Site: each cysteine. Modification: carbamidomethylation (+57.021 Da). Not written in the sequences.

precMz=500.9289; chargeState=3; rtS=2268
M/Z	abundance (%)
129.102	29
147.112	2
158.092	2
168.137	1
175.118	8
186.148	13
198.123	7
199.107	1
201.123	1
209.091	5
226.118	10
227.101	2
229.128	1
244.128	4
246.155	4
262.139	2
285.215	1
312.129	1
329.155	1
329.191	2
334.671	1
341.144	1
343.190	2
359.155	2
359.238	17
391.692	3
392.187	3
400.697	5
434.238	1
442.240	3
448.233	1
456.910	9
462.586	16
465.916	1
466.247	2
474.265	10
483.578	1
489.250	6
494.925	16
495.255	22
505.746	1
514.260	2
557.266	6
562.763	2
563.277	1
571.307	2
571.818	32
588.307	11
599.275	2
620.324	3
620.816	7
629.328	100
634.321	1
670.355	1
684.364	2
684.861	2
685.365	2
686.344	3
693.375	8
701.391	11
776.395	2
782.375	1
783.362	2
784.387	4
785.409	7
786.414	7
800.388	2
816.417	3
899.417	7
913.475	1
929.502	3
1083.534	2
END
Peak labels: y1 +R (175.118) | y2 +A (246.155) | y3 +L (359.238) | y4 +D (474.265) | y5 +N (588.307) | y6 +L (701.391) | y7 +D (816.417) | y8 +L (929.502) | y10++ +GR (571.818) | y11++ +D (629.328) | y12++ +K (693.375) | y12+++ (462.586) | b2 +N[Deamidated]K (244.128) | b3 +D (359.155) | b6 +GRL (685.365) | b7 +D (800.388) | b7++ (400.697) | b8 +L (913.475) | b9++ +N (514.260) | y1-NH3 (158.092) | y2-NH3 (229.128) | y6-NH3 (684.364) | y11-H2O++ (620.324) | y11-NH3++ (620.816) | y12-NH3++ (684.861) | b2-H2O (226.118) | b2-NH3 (227.101) | b3-H2O (341.144) | b6-NH3++ (334.671) | b7-H2O (782.375) | b7-NH3 (783.362) | b7-H2O++ (391.692) | b7-NH3++ (392.187) | b8-H2O++ (448.233) | b9-NH3++ (505.746) | b10-H2O++ (562.763) | p-H2O+++ (494.925) | p-NH3+++ (495.255) | internal DGR (329.155) | internal DGRL (442.240)
Putative peptide: N[Deamidated]KDGRLDLNDLAR (confidence 99%)
Elemental formula: C61H105N21O23 | Theoretical neutral mass: 1499.7692 Da | Precursor error: -2.9 ppm | Matched intensity: 71% | Protein's organism: Homo sapiens | Precursor neutral mass: 1499.765 Da | Residues the ladder does not order: G4-R5

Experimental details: Species: Homo sapiens. The proteins had been digested by trypsin. Precursor fragmentation: HCD.